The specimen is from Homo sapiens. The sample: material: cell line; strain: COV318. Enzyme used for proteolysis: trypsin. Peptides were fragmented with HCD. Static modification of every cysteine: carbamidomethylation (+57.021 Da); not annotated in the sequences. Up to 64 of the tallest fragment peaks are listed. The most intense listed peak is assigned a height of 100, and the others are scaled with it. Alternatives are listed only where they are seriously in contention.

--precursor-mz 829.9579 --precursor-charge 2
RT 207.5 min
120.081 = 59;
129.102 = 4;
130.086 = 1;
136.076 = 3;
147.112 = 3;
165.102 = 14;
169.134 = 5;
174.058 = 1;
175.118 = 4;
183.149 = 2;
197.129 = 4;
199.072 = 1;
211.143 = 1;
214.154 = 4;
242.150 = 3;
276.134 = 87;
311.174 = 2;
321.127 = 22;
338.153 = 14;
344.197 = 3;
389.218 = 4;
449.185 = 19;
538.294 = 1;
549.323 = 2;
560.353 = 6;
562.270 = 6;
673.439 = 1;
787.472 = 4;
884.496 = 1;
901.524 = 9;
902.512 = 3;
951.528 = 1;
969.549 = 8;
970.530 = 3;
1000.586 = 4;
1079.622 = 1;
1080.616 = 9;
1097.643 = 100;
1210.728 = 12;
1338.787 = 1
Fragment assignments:
120.081	imm(F)
129.102	y1-H2O
130.086	y1-NH3
147.112	y1
169.134	PV-CO internal
174.058	b1
183.149	LP-CO internal
197.129	PV internal
211.143	LP internal
214.154	QL-CO internal
242.150	QL internal
276.134	FQ internal
311.174	PVN internal
321.127	b2
389.218	FQL internal
449.185	b3
549.323	y10++
560.353	y5
562.270	b4
673.439	y6
787.472	y7
884.496	y8-NH3
901.524	y8
1000.586	y9
1079.622	y10-H2O
1080.616	y10-NH3
1097.643	y10
1210.728	y11
1338.787	y12
Sequence: [Acetyl]-MFQLPVNNLGSLRK
Conf.: 0.99
Elemental formula: C74H123N21O20S; Monoisotopic mass: 1657.8974 Da; Precursor mass error: +2.3 ppm; Bond coverage: 10 of 13; Protein's organism: Homo sapiens